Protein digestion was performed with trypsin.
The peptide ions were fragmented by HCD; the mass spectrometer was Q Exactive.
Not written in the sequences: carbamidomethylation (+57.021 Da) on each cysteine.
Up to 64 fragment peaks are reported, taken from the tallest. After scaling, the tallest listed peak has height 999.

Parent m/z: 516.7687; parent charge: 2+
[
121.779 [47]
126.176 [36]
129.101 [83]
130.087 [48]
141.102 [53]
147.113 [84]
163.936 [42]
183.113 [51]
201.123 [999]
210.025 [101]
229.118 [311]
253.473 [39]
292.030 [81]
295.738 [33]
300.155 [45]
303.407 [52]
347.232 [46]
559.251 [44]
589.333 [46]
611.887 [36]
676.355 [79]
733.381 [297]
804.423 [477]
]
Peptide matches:
  DLAGSNQTVK: 0.99
Chemical formula: C42H73N13O17
Intensity explained: 80%
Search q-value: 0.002
Residues the ladder does not order: D1-L2, N6-Q7, T8-V9
Identified fragments:
- y1-H2O, 129.101
- y1-NH3, 130.087
- y1, 147.113
- a2, 201.123
- b2, 229.118
- b3, 300.155
- y3, 347.232
- y5, 589.333
- y6, 676.355
- y7, 733.381
- y8, 804.423